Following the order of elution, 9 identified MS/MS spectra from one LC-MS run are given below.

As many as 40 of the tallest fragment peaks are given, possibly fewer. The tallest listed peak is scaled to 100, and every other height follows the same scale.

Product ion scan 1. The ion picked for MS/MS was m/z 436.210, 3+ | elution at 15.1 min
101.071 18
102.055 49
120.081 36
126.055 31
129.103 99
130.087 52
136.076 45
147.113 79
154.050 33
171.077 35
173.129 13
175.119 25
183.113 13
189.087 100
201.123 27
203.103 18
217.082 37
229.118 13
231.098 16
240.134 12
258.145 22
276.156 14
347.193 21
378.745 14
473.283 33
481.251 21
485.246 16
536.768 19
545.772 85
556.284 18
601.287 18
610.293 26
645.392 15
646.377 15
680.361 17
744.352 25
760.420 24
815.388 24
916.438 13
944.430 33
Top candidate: SEEDRLTEAEK 0.99
Elemental formula: C52H87N15O24
Explained intensity: 55%
Precursor neutral mass: 1305.608 Da
Annotation:
m/z 102.06: immonium E
m/z 129.10: y1-H2O
m/z 130.09: y1-NH3
m/z 147.11: y1
m/z 189.09: a2
m/z 203.10: int TE-CO
m/z 217.08: b2
m/z 231.10: int TE
m/z 258.15: y2-H2O
m/z 276.16: y2
m/z 347.19: y3
m/z 481.25: y8++
m/z 536.77: y9-H2O++
m/z 545.77: y9++
m/z 601.29: y10-H2O++
m/z 610.29: y10++

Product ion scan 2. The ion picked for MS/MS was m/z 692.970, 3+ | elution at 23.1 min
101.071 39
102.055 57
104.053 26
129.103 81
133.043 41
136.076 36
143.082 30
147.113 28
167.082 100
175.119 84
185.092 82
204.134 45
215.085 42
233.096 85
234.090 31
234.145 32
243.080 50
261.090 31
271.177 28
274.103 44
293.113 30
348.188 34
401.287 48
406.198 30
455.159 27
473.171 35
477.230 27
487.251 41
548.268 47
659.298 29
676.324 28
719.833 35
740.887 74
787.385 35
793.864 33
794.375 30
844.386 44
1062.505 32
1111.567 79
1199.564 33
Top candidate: EMETMQQHSDALQAENSK 0.99
Elemental formula: C82H133N25O34S2
Explained intensity: 48%
Precursor neutral mass: 2075.888 Da
Annotation:
m/z 101.07: immonium Q
m/z 102.06: a1
m/z 104.05: immonium M
m/z 129.10: y1-H2O
m/z 147.11: y1
m/z 233.10: a2
m/z 234.15: y2
m/z 243.08: b2-H2O
m/z 261.09: b2
m/z 274.10: int SDA
m/z 348.19: y3
m/z 473.17: b4-H2O
m/z 477.23: y4
m/z 548.27: y5
m/z 659.30: y6-NH3
m/z 676.32: y6
m/z 719.83: y13-NH3++
m/z 793.86: y14++
m/z 844.39: y15++
m/z 1062.51: y10
m/z 1199.56: y11

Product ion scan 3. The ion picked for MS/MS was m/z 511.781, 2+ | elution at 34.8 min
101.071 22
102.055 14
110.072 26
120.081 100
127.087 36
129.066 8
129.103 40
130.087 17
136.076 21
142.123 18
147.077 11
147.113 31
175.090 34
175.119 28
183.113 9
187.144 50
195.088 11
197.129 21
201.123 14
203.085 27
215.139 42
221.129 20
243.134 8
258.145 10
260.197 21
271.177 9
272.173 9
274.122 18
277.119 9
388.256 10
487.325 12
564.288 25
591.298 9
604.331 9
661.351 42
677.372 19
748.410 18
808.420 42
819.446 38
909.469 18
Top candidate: ITFGGSAEIK 0.99
Elemental formula: C46H75N11O15
Explained intensity: 49%
Precursor neutral mass: 1021.547 Da
Annotation:
m/z 102.06: immonium E
m/z 120.08: immonium F
m/z 129.10: y1-H2O
m/z 130.09: y1-NH3
m/z 147.11: y1
m/z 187.14: a2
m/z 197.13: b2-H2O
m/z 215.14: b2
m/z 243.13: int EI
m/z 260.20: y2
m/z 604.33: y6
m/z 661.35: y7
m/z 808.42: y8
m/z 909.47: y9
Likely also present: AMAAINGAFR (2+, m/z 511.27): y1 175.12, b2 203.09, b3 274.12, y5 564.29, y6 677.37, y7 748.41, y8 819.45

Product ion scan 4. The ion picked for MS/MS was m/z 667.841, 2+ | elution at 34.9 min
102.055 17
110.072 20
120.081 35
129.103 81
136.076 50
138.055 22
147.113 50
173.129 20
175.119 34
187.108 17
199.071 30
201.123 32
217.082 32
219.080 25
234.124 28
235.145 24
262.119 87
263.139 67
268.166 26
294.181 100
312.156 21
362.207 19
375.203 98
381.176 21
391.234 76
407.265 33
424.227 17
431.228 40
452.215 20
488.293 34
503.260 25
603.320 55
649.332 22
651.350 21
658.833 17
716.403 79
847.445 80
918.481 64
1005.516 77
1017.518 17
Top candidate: ESLSAMLDANKR 0.99
Elemental formula: C54H95N17O20S
Explained intensity: 36%
Precursor neutral mass: 1333.667 Da
Annotation:
m/z 102.06: a1
m/z 175.12: y1
m/z 199.07: b2-H2O
m/z 217.08: b2
m/z 312.16: b3-H2O
m/z 424.23: y7++
m/z 488.29: y4
m/z 503.26: y9++
m/z 603.32: y5
m/z 658.83: prec-H2O++
m/z 716.40: y6
m/z 847.45: y7
m/z 918.48: y8
m/z 1005.52: y9

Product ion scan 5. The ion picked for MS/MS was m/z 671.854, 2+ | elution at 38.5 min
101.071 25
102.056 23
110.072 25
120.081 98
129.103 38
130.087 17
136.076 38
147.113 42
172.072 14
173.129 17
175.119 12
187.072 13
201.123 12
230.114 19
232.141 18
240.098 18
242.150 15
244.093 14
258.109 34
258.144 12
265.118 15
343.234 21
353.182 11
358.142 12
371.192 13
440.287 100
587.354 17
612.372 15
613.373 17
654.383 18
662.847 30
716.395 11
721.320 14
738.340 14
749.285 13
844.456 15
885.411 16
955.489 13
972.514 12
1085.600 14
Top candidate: QEIQQEFPPVK 0.99
Elemental formula: C61H95N15O19
Explained intensity: 69%
Precursor neutral mass: 1341.693 Da
Annotation:
m/z 101.07: a1
m/z 102.06: immonium E
m/z 120.08: immonium F
m/z 129.10: y1-H2O
m/z 130.09: y1-NH3
m/z 147.11: y1
m/z 230.11: a2
m/z 240.10: b2-H2O
m/z 242.15: int IQ
m/z 258.11: b2
m/z 343.23: y3
m/z 353.18: b3-H2O
m/z 371.19: b3
m/z 440.29: y4
m/z 587.35: y5
m/z 662.85: prec-H2O++
m/z 716.40: y6
m/z 738.34: b6-H2O
m/z 844.46: y7
m/z 885.41: b7-H2O
m/z 955.49: y8-NH3
m/z 972.51: y8
m/z 1085.60: y9

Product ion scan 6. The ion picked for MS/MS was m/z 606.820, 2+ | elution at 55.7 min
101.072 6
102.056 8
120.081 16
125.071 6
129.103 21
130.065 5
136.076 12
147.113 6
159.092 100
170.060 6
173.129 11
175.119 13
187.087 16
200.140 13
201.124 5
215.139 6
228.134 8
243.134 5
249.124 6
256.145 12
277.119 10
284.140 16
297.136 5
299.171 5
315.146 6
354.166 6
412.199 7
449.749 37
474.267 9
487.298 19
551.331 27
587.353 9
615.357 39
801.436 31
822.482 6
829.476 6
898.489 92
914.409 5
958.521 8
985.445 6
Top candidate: GAWPWQAQIR 0.99
Elemental formula: C57H81N17O13
Explained intensity: 61%
Precursor neutral mass: 1211.625 Da
Annotation:
m/z 101.07: a2
m/z 159.09: immonium W
m/z 175.12: y1
m/z 256.15: int WP-CO
m/z 284.14: int WP
m/z 297.14: b3-H2O
m/z 315.15: b3
m/z 412.20: b4
m/z 449.75: y7++
m/z 487.30: y4
m/z 615.36: y5
m/z 801.44: y6
m/z 898.49: y7
Likely also present: QELEAYKEEIIEAVR (3+, m/z 607.32): y4 474.27, y5 587.35, y7 829.48, y8 958.52

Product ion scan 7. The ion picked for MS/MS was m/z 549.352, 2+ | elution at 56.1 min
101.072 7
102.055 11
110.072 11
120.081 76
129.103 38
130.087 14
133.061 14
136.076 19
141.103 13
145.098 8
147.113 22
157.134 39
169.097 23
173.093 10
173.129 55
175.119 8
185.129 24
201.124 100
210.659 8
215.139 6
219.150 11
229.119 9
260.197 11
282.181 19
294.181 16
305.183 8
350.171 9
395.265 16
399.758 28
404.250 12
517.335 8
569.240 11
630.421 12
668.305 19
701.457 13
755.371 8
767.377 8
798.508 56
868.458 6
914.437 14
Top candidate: SLVPALIVSAK 0.99
Elemental formula: C51H92N12O14
Explained intensity: 62%
Precursor neutral mass: 1096.689 Da
Annotation:
m/z 129.10: y1-H2O
m/z 130.09: y1-NH3
m/z 141.10: int PA-CO
m/z 147.11: y1
m/z 157.13: int AL-CO
m/z 169.10: int PA
m/z 173.13: a2
m/z 185.13: int AL
m/z 201.12: b2
m/z 282.18: b3-H2O
m/z 305.18: y3
m/z 395.27: int PALI
m/z 399.76: y8++
m/z 404.25: y4
m/z 517.34: y5
m/z 630.42: y6
m/z 701.46: y7
m/z 798.51: y8

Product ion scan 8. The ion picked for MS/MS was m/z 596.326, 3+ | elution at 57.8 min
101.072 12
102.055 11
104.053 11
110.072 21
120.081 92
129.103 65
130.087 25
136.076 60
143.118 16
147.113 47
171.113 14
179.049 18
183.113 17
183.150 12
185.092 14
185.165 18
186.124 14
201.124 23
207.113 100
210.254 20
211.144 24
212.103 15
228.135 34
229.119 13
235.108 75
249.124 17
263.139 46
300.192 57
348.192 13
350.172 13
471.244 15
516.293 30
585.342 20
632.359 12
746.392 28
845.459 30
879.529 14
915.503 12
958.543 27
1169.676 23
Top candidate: YAPNTAPLDIVKDIEK 0.90
Elemental formula: C81H131N19O26
Explained intensity: 39%
Precursor neutral mass: 1785.956 Da
Annotation:
m/z 102.06: immonium E
m/z 129.10: y1-H2O
m/z 130.09: y1-NH3
m/z 136.08: immonium Y
m/z 147.11: y1
m/z 207.11: a2
m/z 235.11: b2
m/z 585.34: y10++
m/z 632.36: y5
m/z 1169.68: y10

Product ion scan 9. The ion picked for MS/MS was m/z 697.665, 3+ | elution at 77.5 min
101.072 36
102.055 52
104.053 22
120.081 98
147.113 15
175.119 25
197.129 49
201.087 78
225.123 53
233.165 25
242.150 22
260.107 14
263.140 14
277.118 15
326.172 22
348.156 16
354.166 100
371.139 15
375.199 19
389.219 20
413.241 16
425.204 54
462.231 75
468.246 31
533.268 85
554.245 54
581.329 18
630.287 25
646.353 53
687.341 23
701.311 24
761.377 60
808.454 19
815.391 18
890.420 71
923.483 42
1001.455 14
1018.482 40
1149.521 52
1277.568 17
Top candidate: (-17.03)-QLEAEFLQMQEDLASAER 0.99
Elemental formula: C89H139N23O33S
Explained intensity: 84%
Precursor neutral mass: 2089.973 Da
Annotation:
m/z 101.07: immonium Q
m/z 102.06: immonium E
m/z 104.05: immonium M
m/z 120.08: immonium F
m/z 175.12: y1
m/z 197.13: a2
m/z 201.09: int EA
m/z 225.12: b2
m/z 242.15: int LQ
m/z 260.11: int QM
m/z 277.12: int EF
m/z 326.17: a3
m/z 348.16: int AEF
m/z 354.17: b3
m/z 375.20: y3
m/z 389.22: int FLQ
m/z 425.20: b4
m/z 462.23: y4
m/z 533.27: y5
m/z 554.25: b5
m/z 630.29: y11-H2O++
m/z 646.35: y6
m/z 701.31: b6
m/z 761.38: y7
m/z 890.42: y8
m/z 1001.46: y9-NH3
m/z 1018.48: y9
m/z 1149.52: y10
m/z 1277.57: y11

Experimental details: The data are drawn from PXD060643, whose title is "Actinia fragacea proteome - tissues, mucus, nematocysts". This sample is of Actinia fragacea origin. Sample conditions: extract: SDT buffer protein extract, trypsin digest. Digestion of the proteins employed trypsin. Tandem mass spectra were obtained on Q Exactive HF by means of HCD fragmentation.